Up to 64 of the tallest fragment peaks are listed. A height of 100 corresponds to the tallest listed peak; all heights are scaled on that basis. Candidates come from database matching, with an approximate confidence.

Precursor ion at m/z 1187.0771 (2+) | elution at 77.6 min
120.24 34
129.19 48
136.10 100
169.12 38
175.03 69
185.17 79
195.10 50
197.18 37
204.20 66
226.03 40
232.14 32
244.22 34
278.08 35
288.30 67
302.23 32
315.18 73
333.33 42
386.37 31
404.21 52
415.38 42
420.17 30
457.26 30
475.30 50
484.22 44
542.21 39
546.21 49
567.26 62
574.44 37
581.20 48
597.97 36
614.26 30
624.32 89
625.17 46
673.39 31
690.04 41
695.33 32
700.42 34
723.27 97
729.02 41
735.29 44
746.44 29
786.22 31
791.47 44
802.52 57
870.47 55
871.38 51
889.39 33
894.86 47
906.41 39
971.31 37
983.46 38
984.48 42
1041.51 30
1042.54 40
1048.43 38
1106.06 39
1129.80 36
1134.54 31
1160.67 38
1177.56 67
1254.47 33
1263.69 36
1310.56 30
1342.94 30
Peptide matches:
  DWQHGVFIGATLGSEQTAAAEGK (0.99)
Modifications: none
Molecular formula: C104H157N29O35
Calculated mass: 2372.1397 Da
Mass error: -0.0 ppm
Matched intensity: 27%
Backbone bonds with an ion: 13 of 22
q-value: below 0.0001
Protein: Phosphoenolpyruvate carboxykinase [GTP] (pckG, A0QP32)
Position in protein: 432-454
Fragment annotation:
* 120.24 = immonium F
* 204.20 = y2
* 302.23 = b2
* 333.33 = y3
* 404.21 = y4
* 475.30 = y5
* 546.21 = y6
* 567.26 = b4
* 624.32 = b5
* 625.17 = b5 13C
* 723.27 = b6
* 870.47 = b7
* 983.46 = b8
* 1048.43 = y11
* 1129.80 = y22++

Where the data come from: The biological source of the sample is Mycolicibacterium smegmatis. Experimental condition: material: whole cells; medium: Middlebrook 7H9; time: mid-exponential phase (OD600 0.8); genotype: nagA deletion mutant. Digestion protease: trypsin. Acquisition instrument: Orbitrap Fusion. Fragment tolerance: 0.5 m/z.